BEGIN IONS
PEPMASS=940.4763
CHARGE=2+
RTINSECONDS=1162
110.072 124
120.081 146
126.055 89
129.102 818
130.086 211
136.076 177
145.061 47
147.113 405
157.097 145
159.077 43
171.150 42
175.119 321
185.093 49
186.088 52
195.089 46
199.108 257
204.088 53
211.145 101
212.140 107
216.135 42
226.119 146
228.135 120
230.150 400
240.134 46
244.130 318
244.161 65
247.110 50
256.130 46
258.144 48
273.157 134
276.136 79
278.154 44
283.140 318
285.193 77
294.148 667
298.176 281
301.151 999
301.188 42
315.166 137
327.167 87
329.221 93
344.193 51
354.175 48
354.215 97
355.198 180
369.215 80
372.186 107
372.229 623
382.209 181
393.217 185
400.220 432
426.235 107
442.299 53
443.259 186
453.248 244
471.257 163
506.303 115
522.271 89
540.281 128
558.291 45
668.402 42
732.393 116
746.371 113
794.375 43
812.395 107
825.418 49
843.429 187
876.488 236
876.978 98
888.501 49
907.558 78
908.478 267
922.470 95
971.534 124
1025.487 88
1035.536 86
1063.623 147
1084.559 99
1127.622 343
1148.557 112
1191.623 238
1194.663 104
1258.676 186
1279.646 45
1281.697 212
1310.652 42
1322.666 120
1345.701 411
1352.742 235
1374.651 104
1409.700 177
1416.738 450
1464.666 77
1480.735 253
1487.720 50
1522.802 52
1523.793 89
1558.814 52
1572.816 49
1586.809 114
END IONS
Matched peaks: {"147.113": "y1 +K", "294.148": "y2 +M(+15.99)", "393.217": "y3 +V", "506.303": "y4 +L", "732.393": "y6 +PE", "888.501": "y7 +R", "1035.536": "y8 +M(+15.99)", "1191.623": "y10 +GV", "1322.666": "y11 +M", "1409.700": "y12 +S", "1480.735": "y13 +A", "145.061": "b2 +SG", "244.130": "b3 +V", "301.151": "b4 +G", "400.220": "b5 +V", "471.257": "b6 +A", "558.291": "b7 +S", "1148.557": "b12", "1374.651": "b14 +PE", "1586.809": "b16 +LV", "129.102": "y1-H2O", "130.086": "y1-NH3", "230.150": "y2-CH4SO", "276.136": "y2-H2O", "329.221": "y3-CH4SO", "668.402": "y6-CH4SO", "971.534": "y8-CH4SO", "1127.622": "y10-CH4SO", "1345.701": "y12-CH4SO", "1416.738": "y13-CH4SO", "226.119": "b3-H2O", "283.140": "b4-H2O", "382.209": "b5-H2O", "453.248": "b6-H2O", "540.281": "b7-H2O", "1084.559": "b12-CH4SO", "1310.652": "b14-CH4SO", "1522.802": "b16-CH4SO", "216.135": "a3", "273.157": "a4", "443.259": "a6", "1558.814": "a16", "908.478": "precursor-CH4SO²⁺", "228.135": "internal-GVA", "240.134": "internal-VAS-H2O", "258.144": "internal-VAS", "315.166": "internal-GVAS", "1523.793": "b16-CH4SO+i"}
Proposed peptide: SGVGVASMGVM(+15.99)RPELVM(+15.99)K - 0.99
Molecular formula: C78H138N22O25S3; Error: +0.8 ppm; Observed mass: 1878.938 Da; Order not shown by the fragments: S1-G2, G9-V10, P13-E14

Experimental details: Digestion enzyme: trypsin. These spectra were measured on Q Exactive.